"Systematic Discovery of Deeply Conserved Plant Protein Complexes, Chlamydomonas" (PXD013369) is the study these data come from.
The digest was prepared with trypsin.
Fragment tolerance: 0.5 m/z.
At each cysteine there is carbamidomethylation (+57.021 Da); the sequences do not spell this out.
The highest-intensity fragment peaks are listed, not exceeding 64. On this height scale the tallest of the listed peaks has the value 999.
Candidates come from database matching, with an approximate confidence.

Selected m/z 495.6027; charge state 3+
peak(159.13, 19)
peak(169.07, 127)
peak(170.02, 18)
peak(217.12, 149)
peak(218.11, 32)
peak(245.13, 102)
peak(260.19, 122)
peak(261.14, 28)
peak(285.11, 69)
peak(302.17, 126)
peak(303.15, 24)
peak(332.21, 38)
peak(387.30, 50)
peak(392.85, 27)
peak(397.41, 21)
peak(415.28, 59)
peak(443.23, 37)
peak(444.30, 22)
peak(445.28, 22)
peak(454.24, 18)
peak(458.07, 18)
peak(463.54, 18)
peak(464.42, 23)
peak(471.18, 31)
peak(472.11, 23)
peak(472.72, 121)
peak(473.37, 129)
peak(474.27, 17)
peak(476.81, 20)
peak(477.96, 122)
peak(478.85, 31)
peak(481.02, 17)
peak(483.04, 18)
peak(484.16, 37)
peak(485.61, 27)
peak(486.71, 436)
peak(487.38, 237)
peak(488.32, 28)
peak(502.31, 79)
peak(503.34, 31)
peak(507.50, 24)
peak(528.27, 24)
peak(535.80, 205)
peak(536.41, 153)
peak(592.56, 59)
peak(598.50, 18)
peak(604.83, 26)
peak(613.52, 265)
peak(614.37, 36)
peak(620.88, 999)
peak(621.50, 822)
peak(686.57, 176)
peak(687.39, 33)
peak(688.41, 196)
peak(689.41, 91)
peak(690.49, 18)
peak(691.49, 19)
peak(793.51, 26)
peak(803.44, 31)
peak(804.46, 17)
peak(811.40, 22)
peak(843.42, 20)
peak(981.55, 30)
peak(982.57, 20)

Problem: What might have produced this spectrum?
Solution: LMGLGGYPHALDLK
Certainty: 99%

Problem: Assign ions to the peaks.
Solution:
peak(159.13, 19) unassigned
peak(169.07, 127) unassigned
peak(170.02, 18) unassigned
peak(217.12, 149) a2
peak(218.11, 32) unassigned
peak(245.13, 102) b2
peak(260.19, 122) y2
peak(261.14, 28) unassigned
peak(285.11, 69) unassigned
peak(302.17, 126) b3
peak(303.15, 24) unassigned
peak(332.21, 38) unassigned
peak(387.30, 50) unassigned
peak(392.85, 27) unassigned
peak(397.41, 21) unassigned
peak(415.28, 59) b4
peak(443.23, 37) unassigned
peak(444.30, 22) unassigned
peak(445.28, 22) unassigned
peak(454.24, 18) unassigned
peak(458.07, 18) unassigned
peak(463.54, 18) unassigned
peak(464.42, 23) unassigned
peak(471.18, 31) unassigned
peak(472.11, 23) unassigned
peak(472.72, 121) unassigned
peak(473.37, 129) unassigned
peak(474.27, 17) unassigned
peak(476.81, 20) unassigned
peak(477.96, 122) unassigned
peak(478.85, 31) unassigned
peak(481.02, 17) unassigned
peak(483.04, 18) unassigned
peak(484.16, 37) unassigned
peak(485.61, 27) unassigned
peak(486.71, 436) unassigned
peak(487.38, 237) unassigned
peak(488.32, 28) unassigned
peak(502.31, 79) unassigned
peak(503.34, 31) unassigned
peak(507.50, 24) y9^2+
peak(528.27, 24) unassigned
peak(535.80, 205) y10^2+
peak(536.41, 153) unassigned
peak(592.56, 59) y11^2+
peak(598.50, 18) unassigned
peak(604.83, 26) unassigned
peak(613.52, 265) b12^2+
peak(614.37, 36) unassigned
peak(620.88, 999) y12^2+
peak(621.50, 822) unassigned
peak(686.57, 176) y13^2+
peak(687.39, 33) unassigned
peak(688.41, 196) unassigned
peak(689.41, 91) unassigned
peak(690.49, 18) unassigned
peak(691.49, 19) unassigned
peak(793.51, 26) y7
peak(803.44, 31) unassigned
peak(804.46, 17) unassigned
peak(811.40, 22) unassigned
peak(843.42, 20) unassigned
peak(981.55, 30) unassigned
peak(982.57, 20) unassigned

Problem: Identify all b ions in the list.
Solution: b2, b3, b4 and b12.

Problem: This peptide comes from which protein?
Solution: Uncharacterized protein (CHLRE_12g498150v5, A0A2K3D3E8), residues 612 to 625.

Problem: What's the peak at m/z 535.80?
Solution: The peak at m/z 535.80 is the ion y10^2+, which here means the last 10 residues (GGYPHALDLK), charge 2+.

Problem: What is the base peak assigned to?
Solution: m/z 620.88 is due to y12^2+, that is, the last 12 residues (GLGGYPHALDLK), charge 2+.